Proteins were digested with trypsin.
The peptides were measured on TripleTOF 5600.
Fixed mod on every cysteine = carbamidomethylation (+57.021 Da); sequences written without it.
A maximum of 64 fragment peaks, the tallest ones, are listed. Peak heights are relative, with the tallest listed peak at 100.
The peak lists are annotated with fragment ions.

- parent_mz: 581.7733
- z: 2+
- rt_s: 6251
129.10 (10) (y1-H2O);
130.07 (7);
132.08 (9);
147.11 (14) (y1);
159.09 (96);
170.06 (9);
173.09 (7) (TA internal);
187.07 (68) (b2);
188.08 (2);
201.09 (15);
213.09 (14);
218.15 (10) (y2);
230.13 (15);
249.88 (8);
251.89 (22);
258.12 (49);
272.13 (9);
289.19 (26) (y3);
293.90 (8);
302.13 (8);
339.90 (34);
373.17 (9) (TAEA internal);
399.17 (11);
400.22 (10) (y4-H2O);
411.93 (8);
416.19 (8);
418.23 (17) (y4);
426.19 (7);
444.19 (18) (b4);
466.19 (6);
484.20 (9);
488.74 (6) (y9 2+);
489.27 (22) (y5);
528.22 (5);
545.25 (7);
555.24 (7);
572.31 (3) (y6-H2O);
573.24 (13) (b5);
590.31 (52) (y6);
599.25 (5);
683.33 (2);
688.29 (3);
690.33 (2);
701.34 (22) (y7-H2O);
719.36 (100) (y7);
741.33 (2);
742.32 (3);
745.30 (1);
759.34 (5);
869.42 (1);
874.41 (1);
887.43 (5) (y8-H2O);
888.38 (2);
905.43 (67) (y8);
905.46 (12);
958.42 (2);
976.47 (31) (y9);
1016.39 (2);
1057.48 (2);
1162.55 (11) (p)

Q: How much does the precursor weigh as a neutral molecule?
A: 1161.532 Da, which is the difference m/z − 1.00728 multiplied by 2.

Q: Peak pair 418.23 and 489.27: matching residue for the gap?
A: Peak-to-peak difference 71.04; matches alanine (A), residue mass 71.04.

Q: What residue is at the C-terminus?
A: K = lysine.

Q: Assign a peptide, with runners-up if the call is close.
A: DAAWETAEAAK - high

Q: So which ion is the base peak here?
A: It is y7 at m/z 719.36: the last 7 residues (ETAEAAK), charge 1+.

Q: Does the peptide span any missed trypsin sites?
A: No.

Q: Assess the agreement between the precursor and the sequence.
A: Taking 581.7724 as the calculated m/z, the error equals +1.6 ppm.

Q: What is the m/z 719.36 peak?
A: That's y7 at m/z 719.36, in other words the last 7 residues (ETAEAAK), charge 1+.